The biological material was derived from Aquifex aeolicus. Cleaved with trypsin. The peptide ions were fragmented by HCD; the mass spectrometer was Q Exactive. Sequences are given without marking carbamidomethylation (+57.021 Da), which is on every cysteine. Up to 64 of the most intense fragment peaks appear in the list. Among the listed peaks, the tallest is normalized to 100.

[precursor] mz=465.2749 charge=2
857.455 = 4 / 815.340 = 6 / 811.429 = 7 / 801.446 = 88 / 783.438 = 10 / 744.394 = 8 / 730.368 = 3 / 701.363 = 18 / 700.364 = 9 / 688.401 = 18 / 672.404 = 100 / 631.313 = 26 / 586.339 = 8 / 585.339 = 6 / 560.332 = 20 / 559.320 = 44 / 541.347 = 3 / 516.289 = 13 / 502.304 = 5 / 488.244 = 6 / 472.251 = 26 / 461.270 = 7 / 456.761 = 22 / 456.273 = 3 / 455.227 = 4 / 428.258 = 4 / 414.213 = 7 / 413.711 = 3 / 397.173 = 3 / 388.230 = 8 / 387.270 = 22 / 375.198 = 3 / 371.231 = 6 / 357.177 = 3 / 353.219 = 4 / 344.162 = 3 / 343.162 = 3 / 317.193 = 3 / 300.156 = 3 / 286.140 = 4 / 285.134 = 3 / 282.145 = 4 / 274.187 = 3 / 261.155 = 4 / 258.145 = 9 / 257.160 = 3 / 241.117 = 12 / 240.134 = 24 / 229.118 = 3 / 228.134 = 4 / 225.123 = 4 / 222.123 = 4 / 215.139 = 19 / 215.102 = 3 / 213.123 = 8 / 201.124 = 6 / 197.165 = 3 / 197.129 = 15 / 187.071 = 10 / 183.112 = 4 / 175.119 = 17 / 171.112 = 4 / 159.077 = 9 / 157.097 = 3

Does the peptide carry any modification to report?
Nope.

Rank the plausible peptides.
KEIGDIVR
Confidence: 99%

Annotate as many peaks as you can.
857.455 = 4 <unassigned> / 815.340 = 6 <unassigned> / 811.429 = 7 <unassigned> / 801.446 = 88 <y7> / 783.438 = 10 <y7-H2O> / 744.394 = 8 <unassigned> / 730.368 = 3 <unassigned> / 701.363 = 18 <unassigned> / 700.364 = 9 <unassigned> / 688.401 = 18 <unassigned> / 672.404 = 100 <y6> / 631.313 = 26 <unassigned> / 586.339 = 8 <unassigned> / 585.339 = 6 <unassigned> / 560.332 = 20 <unassigned> / 559.320 = 44 <y5> / 541.347 = 3 <unassigned> / 516.289 = 13 <unassigned> / 502.304 = 5 <y4> / 488.244 = 6 <unassigned> / 472.251 = 26 <unassigned> / 461.270 = 7 <unassigned> / 456.761 = 22 <precursor-NH3(2+)> / 456.273 = 3 <precursor-H2O(2+)> / 455.227 = 4 <unassigned> / 428.258 = 4 <unassigned> / 414.213 = 7 <unassigned> / 413.711 = 3 <unassigned> / 397.173 = 3 <unassigned> / 388.230 = 8 <unassigned> / 387.270 = 22 <y3> / 375.198 = 3 <unassigned> / 371.231 = 6 <b3> / 357.177 = 3 <unassigned> / 353.219 = 4 <b3-H2O> / 344.162 = 3 <unassigned> / 343.162 = 3 <unassigned> / 317.193 = 3 <unassigned> / 300.156 = 3 <internal-EIG> / 286.140 = 4 <internal-IGD> / 285.134 = 3 <unassigned> / 282.145 = 4 <internal-EIG-H2O> / 274.187 = 3 <y2> / 261.155 = 4 <unassigned> / 258.145 = 9 <b2> / 257.160 = 3 <y2-NH3> / 241.117 = 12 <b2-NH3> / 240.134 = 24 <b2-H2O> / 229.118 = 3 <internal-DI> / 228.134 = 4 <unassigned> / 225.123 = 4 <unassigned> / 222.123 = 4 <unassigned> / 215.139 = 19 <unassigned> / 215.102 = 3 <unassigned> / 213.123 = 8 <unassigned> / 201.124 = 6 <internal-DI-CO> / 197.165 = 3 <unassigned> / 197.129 = 15 <unassigned> / 187.071 = 10 <unassigned> / 183.112 = 4 <unassigned> / 175.119 = 17 <y1> / 171.112 = 4 <internal-IG> / 159.077 = 9 <unassigned> / 157.097 = 3 <unassigned>

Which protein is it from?
KaiC domain-containing protein (aq_204, O66582), residues 252 to 259.

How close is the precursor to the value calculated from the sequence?
Referenced to the computed m/z of 465.2744, the error is +1.1 ppm.